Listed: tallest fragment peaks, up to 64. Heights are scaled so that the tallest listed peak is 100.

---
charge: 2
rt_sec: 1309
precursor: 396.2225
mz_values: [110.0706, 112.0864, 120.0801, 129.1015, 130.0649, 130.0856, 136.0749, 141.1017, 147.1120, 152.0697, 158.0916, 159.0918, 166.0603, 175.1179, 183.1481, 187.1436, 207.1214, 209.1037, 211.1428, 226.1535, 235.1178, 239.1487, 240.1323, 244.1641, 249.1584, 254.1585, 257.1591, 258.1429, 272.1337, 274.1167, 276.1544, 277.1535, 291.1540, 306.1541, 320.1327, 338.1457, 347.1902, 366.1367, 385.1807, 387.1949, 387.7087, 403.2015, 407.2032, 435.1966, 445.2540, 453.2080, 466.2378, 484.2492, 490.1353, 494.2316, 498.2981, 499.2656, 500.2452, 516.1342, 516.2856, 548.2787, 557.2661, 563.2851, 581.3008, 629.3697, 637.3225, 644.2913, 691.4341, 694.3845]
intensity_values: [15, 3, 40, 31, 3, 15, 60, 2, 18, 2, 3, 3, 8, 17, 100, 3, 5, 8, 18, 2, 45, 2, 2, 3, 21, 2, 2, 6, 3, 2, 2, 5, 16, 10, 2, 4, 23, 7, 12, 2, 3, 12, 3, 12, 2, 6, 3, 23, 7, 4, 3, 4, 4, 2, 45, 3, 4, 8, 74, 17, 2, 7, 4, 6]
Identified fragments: 147.1120: y1+, 276.1544: y2+, 347.1902: y3+, 484.2492: y4+, 581.3008: y5+, 291.1540: y5++, 694.3845: y6+, 211.1428: b2+, 445.2540: b4+, 516.2856: b5+, 129.1015: y1-H2O+, 130.0856: y1-NH3+, 258.1429: y2-H2O+, 466.2378: y4-H2O+, 563.2851: y5-H2O+, 183.1481: a2+, 387.7087: p-NH3++, 207.1214: internal PH-CO, 209.1037: internal HA, 235.1178: internal PH, 306.1541: internal PHA, 320.1327: internal HAE-H2O, 338.1457: internal HAE, 435.1966: internal PHAE, 110.0706: imm(H)
ID: PLPHAEK (0.99)
Calculated monoisotopic mass: 790.4337 Da | Error: -4.2 ppm | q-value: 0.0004 | Protein: Protein SPT2 homolog (SPTY2D1, Q68D10) | Location: 257-263 | Neutral mass: 790.430 Da

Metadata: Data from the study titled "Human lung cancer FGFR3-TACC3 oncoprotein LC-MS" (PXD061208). Derived from Homo sapiens. Experimental condition: strain: A549; material: cell lysate immunoprecipitate; extract: anti-FLAG immunoprecipitation. Peptides were generated by digestion with trypsin. The peptide ions were fragmented by HCD; the mass spectrometer was Orbitrap Exploris 480.